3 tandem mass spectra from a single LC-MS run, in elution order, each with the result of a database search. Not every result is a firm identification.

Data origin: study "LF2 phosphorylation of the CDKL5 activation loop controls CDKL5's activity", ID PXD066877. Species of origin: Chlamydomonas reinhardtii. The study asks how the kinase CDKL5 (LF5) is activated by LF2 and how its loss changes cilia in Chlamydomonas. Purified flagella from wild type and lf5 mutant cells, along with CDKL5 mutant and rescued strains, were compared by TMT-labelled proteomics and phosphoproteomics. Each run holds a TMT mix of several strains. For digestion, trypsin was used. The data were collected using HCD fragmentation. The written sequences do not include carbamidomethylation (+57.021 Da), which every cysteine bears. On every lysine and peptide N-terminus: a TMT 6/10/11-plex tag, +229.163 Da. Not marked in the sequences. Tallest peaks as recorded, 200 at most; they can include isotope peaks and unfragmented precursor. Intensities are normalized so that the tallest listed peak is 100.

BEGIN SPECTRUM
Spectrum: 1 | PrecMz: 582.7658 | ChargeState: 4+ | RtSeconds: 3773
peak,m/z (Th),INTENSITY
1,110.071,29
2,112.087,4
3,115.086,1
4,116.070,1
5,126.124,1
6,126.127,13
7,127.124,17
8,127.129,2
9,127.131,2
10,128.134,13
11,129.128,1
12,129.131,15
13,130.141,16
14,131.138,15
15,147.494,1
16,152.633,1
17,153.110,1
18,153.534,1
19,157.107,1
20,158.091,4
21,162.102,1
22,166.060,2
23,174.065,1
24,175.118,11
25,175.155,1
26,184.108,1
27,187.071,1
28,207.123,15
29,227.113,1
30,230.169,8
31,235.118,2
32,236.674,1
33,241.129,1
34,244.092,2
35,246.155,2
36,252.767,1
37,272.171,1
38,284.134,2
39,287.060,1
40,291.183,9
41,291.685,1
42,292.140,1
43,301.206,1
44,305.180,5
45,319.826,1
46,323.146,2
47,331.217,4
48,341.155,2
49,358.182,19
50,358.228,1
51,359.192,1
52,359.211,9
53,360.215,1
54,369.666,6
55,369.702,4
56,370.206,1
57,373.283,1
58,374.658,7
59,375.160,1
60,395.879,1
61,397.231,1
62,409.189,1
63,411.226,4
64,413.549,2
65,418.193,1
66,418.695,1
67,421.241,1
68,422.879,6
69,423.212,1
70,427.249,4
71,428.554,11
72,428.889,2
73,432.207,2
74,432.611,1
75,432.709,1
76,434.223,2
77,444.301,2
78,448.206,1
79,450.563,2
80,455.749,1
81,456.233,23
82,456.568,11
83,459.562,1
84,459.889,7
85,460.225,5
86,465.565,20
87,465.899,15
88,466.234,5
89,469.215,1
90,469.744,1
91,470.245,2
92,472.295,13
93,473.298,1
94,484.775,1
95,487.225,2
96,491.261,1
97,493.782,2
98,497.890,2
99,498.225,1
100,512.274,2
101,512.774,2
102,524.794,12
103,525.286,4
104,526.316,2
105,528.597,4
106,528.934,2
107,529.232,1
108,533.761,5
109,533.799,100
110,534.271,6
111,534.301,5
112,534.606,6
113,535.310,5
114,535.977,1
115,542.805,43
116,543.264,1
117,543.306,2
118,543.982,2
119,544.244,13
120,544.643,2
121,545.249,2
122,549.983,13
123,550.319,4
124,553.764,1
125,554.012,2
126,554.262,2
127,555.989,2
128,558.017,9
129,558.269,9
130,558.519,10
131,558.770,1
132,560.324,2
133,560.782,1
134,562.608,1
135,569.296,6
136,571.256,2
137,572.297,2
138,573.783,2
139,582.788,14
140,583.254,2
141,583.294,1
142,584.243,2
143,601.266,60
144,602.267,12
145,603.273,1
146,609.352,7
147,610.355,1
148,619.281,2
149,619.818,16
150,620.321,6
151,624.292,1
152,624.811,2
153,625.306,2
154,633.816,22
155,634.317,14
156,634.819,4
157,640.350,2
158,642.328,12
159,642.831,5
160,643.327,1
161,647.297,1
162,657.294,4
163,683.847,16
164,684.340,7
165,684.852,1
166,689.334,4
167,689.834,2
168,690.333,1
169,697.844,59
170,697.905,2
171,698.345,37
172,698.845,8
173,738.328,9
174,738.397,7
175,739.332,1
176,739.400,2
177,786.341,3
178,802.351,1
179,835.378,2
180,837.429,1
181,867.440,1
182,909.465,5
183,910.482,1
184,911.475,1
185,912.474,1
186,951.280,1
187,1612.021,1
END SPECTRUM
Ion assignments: 175.118: y1, 359.211: b1, 472.295: b2, 609.352: b3, 305.180: b3 2+, 738.397: b4, 369.702: b4 2+, 867.440: b5, 434.223: b5 2+, 512.274: b6 2+, 569.296: b7 2+, 633.816: b8 2+, 422.879: b8 3+, 697.844: b9 2+, 465.565: b9 3+, 562.608: b12 3+, 157.107: y1-H2O, 158.091: y1-NH3, 358.182: y4-H3PO4, 487.225: y5-H3PO4, 544.244: y6-H3PO4, 601.266: y7-H3PO4, 738.328: y8-H3PO4, 369.666: y8-H3PO4 2+, 835.378: y9-H3PO4, 418.193: y9-H3PO4 2+, 560.782: b7-NH3 2+, 624.811: b8-H2O 2+, 625.306: b8-NH3 2+, 689.334: b9-NH3 2+, 331.217: a1, 444.301: a2, 558.017: prec-H3PO4 4+, 187.071: internal GE, 207.123: internal PH-CO, 235.118: internal PH, 244.092: internal NE, 292.140: internal PHG, 529.232: internal EERN, 110.071: Imm-H, 112.087: Imm-R-NH3, 230.169: tag ion, 126.124: reporter, 126.127: reporter, 127.124: reporter, 127.129: reporter, 127.131: reporter, 128.134: reporter, 129.128: reporter, 129.131: reporter, 130.141: reporter, 131.138: reporter, 360.215: b1 isotope, 370.206: b4 2+ isotope, 418.695: y9-H3PO4 2+ isotope, 423.212: b8 3+ isotope, 465.899: b9 3+ isotope, 466.234: b9 3+ 2nd isotope, 473.298: b2 isotope, 512.774: b6 2+ isotope, 545.249: y6-H3PO4 isotope, 558.269: prec-H3PO4 4+ isotope, 558.519: prec-H3PO4 4+ 2nd isotope, 558.770: prec-H3PO4 4+ 3rd isotope, 602.267: y7-H3PO4 isotope, 603.273: y7-H3PO4 2nd isotope, 610.355: b3 isotope, 634.317: b8 2+ isotope, 634.819: b8 2+ 2nd isotope, 689.834: b9-NH3 2+ isotope, 690.333: b9-NH3 2+ 2nd isotope, 698.345: b9 2+ isotope, 698.845: b9 2+ 2nd isotope, 739.332: y8-H3PO4 isotope, 739.400: b4 isotope
Ranking: {"ELHEERNEQPHGGEGGS(+79.97)R picked at isotope +1": "near certain"}
Modifications: phosphorylation on S17 | Neutral mass: 2327.034 Da (M+1 peak) | Order taken from the database: P10-G12, G13-S17

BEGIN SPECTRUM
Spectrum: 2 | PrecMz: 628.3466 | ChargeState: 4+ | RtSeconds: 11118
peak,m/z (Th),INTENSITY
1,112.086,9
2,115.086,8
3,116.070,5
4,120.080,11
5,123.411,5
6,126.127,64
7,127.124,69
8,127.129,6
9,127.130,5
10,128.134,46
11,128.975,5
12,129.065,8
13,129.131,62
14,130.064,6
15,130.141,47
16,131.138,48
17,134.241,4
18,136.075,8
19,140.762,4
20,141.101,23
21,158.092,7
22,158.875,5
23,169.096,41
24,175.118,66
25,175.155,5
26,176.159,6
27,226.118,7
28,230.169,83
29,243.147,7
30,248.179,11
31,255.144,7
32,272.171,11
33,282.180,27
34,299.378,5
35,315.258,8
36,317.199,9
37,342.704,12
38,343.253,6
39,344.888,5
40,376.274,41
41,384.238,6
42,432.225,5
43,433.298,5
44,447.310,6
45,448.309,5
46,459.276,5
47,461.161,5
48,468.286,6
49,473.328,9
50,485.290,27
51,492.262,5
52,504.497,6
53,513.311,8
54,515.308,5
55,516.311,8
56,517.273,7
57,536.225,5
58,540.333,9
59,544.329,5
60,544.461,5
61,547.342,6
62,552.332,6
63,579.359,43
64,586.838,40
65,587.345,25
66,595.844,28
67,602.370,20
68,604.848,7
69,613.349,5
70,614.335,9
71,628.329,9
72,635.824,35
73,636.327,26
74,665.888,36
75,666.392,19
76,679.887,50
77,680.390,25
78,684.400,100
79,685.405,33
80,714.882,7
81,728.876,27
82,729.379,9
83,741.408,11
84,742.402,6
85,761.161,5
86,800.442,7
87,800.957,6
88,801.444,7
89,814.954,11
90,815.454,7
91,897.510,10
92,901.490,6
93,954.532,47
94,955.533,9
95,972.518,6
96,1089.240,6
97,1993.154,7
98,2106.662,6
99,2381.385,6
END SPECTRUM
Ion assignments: 175.118: y1, 516.311: y4, 684.400: y6, 342.704: y6 2+, 897.510: y9, 954.532: y10, 343.253: b1, 517.273: b7 2+, 728.876: b12 2+, 158.092: y1-NH3, 540.333: b3-H3PO4, 384.238: b5-H3PO4 2+, 468.286: b7-H3PO4 2+, 552.332: b9-H3PO4 2+, 595.844: b10-H3PO4 2+, 635.824: b10-H2O 2+, 679.887: b12-H3PO4 2+, 814.954: b16-H3PO4 2+, 315.258: a1, 282.180: internal PAL, 112.086: Imm-R-NH3, 230.169: tag ion, 126.127: reporter, 127.124: reporter, 127.129: reporter, 127.130: reporter, 128.134: reporter, 129.131: reporter, 130.141: reporter, 131.138: reporter, 636.327: b10-H2O 2+ isotope, 680.390: b12-H3PO4 2+ isotope, 685.405: y6 isotope, 729.379: b12 2+ isotope, 815.454: b16-H3PO4 2+ isotope, 955.533: y10 isotope
Ranking: {"IQS(+79.97)ARPAPASPAVGGGVPALVER picked at isotope +1": "near certain"}
Modifications: phosphorylation on S3 | Neutral mass: 2509.357 Da (M+1 peak) | Order taken from the database: Q2-A7, P8-A12, G15-V17, P18-A19, L20-E22

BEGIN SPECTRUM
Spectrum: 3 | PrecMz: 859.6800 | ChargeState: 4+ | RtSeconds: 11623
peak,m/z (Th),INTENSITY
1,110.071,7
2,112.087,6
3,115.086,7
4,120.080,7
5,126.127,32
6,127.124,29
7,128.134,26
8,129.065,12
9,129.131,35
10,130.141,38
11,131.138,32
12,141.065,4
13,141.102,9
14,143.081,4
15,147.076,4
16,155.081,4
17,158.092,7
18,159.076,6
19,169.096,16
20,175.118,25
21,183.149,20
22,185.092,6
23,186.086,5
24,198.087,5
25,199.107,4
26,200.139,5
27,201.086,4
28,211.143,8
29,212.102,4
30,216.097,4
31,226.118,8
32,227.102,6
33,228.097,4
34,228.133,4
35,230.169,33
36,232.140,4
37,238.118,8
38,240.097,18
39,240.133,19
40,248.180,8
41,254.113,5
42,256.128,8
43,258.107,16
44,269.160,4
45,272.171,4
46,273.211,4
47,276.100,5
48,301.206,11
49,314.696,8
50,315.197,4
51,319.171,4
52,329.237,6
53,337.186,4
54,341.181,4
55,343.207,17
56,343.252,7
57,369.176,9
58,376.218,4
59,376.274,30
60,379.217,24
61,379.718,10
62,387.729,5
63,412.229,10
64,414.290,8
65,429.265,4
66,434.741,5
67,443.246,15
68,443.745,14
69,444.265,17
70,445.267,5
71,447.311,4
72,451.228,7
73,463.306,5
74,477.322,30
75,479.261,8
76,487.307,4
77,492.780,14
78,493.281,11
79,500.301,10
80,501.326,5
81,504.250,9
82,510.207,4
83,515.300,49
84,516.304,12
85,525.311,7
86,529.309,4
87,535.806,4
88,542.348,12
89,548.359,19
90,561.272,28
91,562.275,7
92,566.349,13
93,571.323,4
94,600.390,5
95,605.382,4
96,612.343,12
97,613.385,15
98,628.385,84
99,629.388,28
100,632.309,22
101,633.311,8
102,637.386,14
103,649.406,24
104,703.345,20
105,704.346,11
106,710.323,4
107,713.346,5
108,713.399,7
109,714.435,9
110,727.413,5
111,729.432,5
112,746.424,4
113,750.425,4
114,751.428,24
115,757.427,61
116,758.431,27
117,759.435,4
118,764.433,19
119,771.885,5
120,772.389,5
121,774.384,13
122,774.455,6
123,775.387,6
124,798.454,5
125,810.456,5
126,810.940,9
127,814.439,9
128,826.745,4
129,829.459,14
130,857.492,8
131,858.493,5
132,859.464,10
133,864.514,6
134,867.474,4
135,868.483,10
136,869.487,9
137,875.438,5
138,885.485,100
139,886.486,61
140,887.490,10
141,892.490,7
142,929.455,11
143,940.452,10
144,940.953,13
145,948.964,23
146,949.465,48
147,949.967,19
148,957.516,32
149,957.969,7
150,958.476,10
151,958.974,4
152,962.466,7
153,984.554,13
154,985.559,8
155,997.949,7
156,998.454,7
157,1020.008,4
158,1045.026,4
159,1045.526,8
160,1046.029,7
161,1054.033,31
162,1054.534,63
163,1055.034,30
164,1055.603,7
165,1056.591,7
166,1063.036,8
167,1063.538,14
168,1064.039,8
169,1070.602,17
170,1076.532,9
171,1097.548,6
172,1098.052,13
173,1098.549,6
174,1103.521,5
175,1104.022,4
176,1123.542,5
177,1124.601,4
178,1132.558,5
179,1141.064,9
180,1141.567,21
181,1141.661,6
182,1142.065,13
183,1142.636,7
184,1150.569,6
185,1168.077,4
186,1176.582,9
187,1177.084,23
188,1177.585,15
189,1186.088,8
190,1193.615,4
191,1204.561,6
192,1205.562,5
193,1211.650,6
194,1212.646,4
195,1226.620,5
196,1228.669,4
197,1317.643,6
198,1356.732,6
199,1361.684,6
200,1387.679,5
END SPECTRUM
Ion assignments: 175.118: y1, 232.140: y2, 319.171: y3, 504.250: y6, 561.272: y7, 632.309: y8, 703.345: y9, 774.384: y10, 875.438: y11, 962.466: y12, 1204.561: y15, 1317.643: y16, 957.969: y22 2+, 1063.036: y24 2+, 329.237: b1, 444.265: b2, 515.300: b3, 628.385: b4, 757.427: b5, 885.485: b6, 984.554: b7, 158.092: y1-NH3, 771.885: y18-H2O 2+, 948.964: y22-H2O 2+, 1054.033: y24-H2O 2+, 1054.534: y24-NH3 2+, 1097.548: y25-H3PO4 2+, 1141.064: y26-H3PO4 2+, 1176.582: y27-H3PO4 2+, 867.474: b6-H2O, 1124.601: b9-H2O, 1211.650: b10-H3PO4, 487.307: a3, 600.390: a4, 729.432: a5, 857.492: a6, 115.086: internal AA-CO, 129.065: internal GA, 141.065: internal AS-H2O, 143.081: internal AA, 155.081: internal PG, 159.076: internal AS, 183.149: internal PL-CO, 186.086: internal GQ, 198.087: internal QS-H2O, 200.139: internal QV-CO, 201.086: internal AE, 211.143: internal PL, 216.097: internal QS, 226.118: internal PGA, 228.133: internal QV, 240.097: internal EQ-H2O, 258.107: internal EQ, 112.087: Imm-R-NH3, 230.169: tag ion, 126.127: reporter, 127.124: reporter, 128.134: reporter, 129.131: reporter, 130.141: reporter, 131.138: reporter, 445.267: b2 isotope, 516.304: b3 isotope, 562.275: y7 isotope, 629.388: b4 isotope, 633.311: y8 isotope, 704.346: y9 isotope, 758.431: b5 isotope, 759.435: b5 2nd isotope, 772.389: y18-H2O 2+ isotope, 775.387: y10 isotope, 858.493: a6 isotope, 868.483: b6-H2O isotope, 869.487: b6-H2O 2nd isotope, 886.486: b6 isotope, 887.490: b6 2nd isotope, 949.465: y22-H2O 2+ isotope, 949.967: y22-H2O 2+ 2nd isotope, 958.476: y22 2+ isotope, 958.974: y22 2+ 2nd isotope, 985.559: b7 isotope, 1055.034: y24-NH3 2+ isotope, 1063.538: y24 2+ isotope, 1064.039: y24 2+ 2nd isotope, 1098.052: y25-H3PO4 2+ isotope, 1098.549: y25-H3PO4 2+ 2nd isotope, 1141.567: y26-H3PO4 2+ isotope, 1142.065: y26-H3PO4 2+ 2nd isotope, 1177.084: y27-H3PO4 2+ isotope, 1177.585: y27-H3PO4 2+ 2nd isotope, 1205.562: y15 isotope, 1212.646: b10-H3PO4 isotope
Ranking: {"VDALEQVASS(+79.97)PLPGAERSLGGQSTAAAGGGASGR picked at isotope +2": "likely", "VDALEQVASSPLPGAERS(+79.97)LGGQSTAAAGGGASGR picked at isotope +2": "long shot"}
The fragments leave the site open.
Neutral mass: 3434.691 Da (M+2 peak)